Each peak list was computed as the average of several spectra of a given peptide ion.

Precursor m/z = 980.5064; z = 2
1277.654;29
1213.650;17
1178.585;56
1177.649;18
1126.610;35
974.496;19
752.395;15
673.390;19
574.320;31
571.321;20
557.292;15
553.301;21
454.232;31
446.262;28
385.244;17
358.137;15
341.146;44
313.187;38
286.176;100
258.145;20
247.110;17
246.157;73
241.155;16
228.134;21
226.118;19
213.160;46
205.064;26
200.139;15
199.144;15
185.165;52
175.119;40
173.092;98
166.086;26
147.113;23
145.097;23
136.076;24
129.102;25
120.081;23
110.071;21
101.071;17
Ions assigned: [(147.11, "y1+ +K"), (446.26, "y4+ +AVE"), (574.32, "y5+ +Q"), (673.39, "y6+ +V"), (1126.61, "y10+"), (1213.65, "y11+ +S"), (173.09, "b2+ +TA"), (286.18, "b3+ +L"), (385.24, "b4+ +V"), (129.10, "y1-H2O+"), (258.15, "y2-H2O+"), (557.29, "y5-NH3+"), (145.10, "a2+"), (341.15, "int PQD"), (454.23, "int PQDL"), (553.30, "int PQDLV"), (101.07, "imm Q")]
Proposed peptide: TALVM[+15.9949]GSASPQDLVQAVEK - 99%
Chemical formula: C83H142N22O30S | Monoisotopic mass: 1958.9983 Da | Intensity explained: 47% | Residues the ladder does not order: T1-A2, M5-A8, P10-L13, A16-E18

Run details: Species of origin: Escherichia coli. Ions fragmented via HCD.